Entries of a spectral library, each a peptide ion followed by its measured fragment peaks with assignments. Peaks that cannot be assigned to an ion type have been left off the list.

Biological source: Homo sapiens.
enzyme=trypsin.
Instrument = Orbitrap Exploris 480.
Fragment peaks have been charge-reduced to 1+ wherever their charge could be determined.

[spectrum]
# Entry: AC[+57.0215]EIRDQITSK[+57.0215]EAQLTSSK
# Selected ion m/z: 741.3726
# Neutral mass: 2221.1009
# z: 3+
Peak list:
197.128[0.12] = IT-18 internal
204.080[0.19] = a2
215.140[0.12] = IT internal
216.134[0.19] = y2-18
232.075[0.43] = b2
234.145[0.88] = y2
321.177[0.61] = y3
361.117[0.19] = b3
422.225[0.41] = y4
437.197[0.24] = b7^2+
493.741[0.11] = b8^2+
524.785[0.20] = y9^2+
535.310[0.23] = y5
544.263[0.16] = b9^2+
568.301[0.17] = y10^2+
618.824[0.33] = y11^2+
663.369[0.19] = y6
717.693[0.22] = y18^3+
734.405[0.68] = y7
735.367[0.71] = p-18^3+
736.351[0.28] = b12-17^2+
744.859[0.59] = b12^2+
771.869[0.12] = b13-17^2+
780.376[0.39] = b13^2+
835.899[0.12] = b14-17^2+
844.408[0.47] = b14^2+
863.447[0.91] = y8
873.387[1.00] = b7
900.951[0.18] = b15^2+
931.505[0.16] = y16^2+
942.473[0.11] = b16-18^2+
958.477[0.42] = a8
986.473[0.61] = b8
996.021[0.21] = y17^2+
1048.569[0.17] = y9
1069.513[0.11] = b9-18
1087.521[0.45] = b9
1135.595[0.40] = y10
1146.563[0.11] = a10
1174.551[0.35] = b10
1236.644[0.30] = y11
Conf.: 0.90

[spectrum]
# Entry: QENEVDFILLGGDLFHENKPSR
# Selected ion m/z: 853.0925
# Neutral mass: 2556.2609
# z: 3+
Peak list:
199.180[0.13] = IL-28 internal
226.082[0.18] = EN-18 internal
227.175[0.10] = IL internal
230.113[0.34] = a2
233.165[0.09] = FI-28 internal
235.108[0.10] = DF-28 internal
240.098[0.20] = b2-18
241.082[0.25] = b2-17
244.093[0.52] = EN internal
258.108[0.31] = b2
261.160[0.11] = FI internal
263.102[0.20] = DF internal
343.161[0.20] = NEV internal
355.125[0.58] = b3-17
359.204[0.50] = y3
362.171[0.10] = VDF internal
372.151[0.09] = b3
376.187[0.30] = DFI internal
434.225[0.21] = y7^2+
483.183[0.17] = b4-18
484.167[0.59] = b4-17
487.297[0.12] = y4
489.270[0.14] = DFIL internal
501.194[0.12] = b4
507.759[0.10] = y8^2+
564.301[0.17] = y9^2+
583.235[0.20] = b5-17
601.341[0.24] = y5
650.326[0.13] = y11^2+
678.836[0.68] = y12^2+
697.279[0.17] = b6-18
698.265[0.17] = b6-17
730.384[0.33] = y6
735.378[0.56] = y13^2+
791.920[0.72] = y14^2+
844.347[0.15] = b7-18
845.339[0.13] = b7-17
847.090[0.66] = p-18^3+
848.463[0.34] = y15^2+
867.443[0.49] = y7
921.996[0.31] = y16^2+
957.431[0.17] = b8-18
979.510[0.64] = y17^2+
1014.511[0.32] = y8
1029.044[0.30] = y18^2+
1070.515[0.12] = b9-18
1093.565[0.10] = y19^2+
1127.596[0.21] = y9
1150.587[0.21] = y20^2+
1242.625[0.10] = y10
1299.644[0.21] = y11
1356.666[1.00] = y12
1469.749[0.48] = y13
1582.833[0.29] = y14
Conf.: 0.99